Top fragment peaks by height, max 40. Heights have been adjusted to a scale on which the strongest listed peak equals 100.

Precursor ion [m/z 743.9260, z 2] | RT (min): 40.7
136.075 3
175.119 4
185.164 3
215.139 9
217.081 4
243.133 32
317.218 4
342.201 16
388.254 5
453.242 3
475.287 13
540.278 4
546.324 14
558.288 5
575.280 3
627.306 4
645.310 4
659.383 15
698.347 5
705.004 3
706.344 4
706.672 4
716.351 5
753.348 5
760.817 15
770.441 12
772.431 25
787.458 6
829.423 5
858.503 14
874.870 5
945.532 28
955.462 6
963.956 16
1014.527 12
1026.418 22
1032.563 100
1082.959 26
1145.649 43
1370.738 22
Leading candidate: LEVLSSAQLASALGK, 0.99
PTMs: none
Elemental formula: C65H115N17O22
Calculated mass: 1485.8403 Da
Bonds covered: 10 of 14
Protein match: Alpha-glucan water dikinase-like N-terminal Ig-like domain-containing protein (PPAR00522_LOCUS14156, A0A7S0V7M8)
Observed mass: 1485.837 Da
Peaks accounted for: y11 at 1032.563 | y12 at 1145.649 | b2 at 243.133 | y10 at 945.532 | b3 at 342.201 | y6 at 546.324 | y9 at 858.503 | y5 at 475.287 | y8-NH3 at 770.441 | a2 at 215.139 | y8 at 787.458 | y4 at 388.254 | y3 at 317.218

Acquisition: The sample originates from Polytomella sp. SAG 198.80. Sample details: strain: SAG 198.80; material: cells; medium: HBP medium with butyrate (1 gC/L); time: exponential growth phase. The digest was prepared with trypsin. Instrument = Q Exactive HF.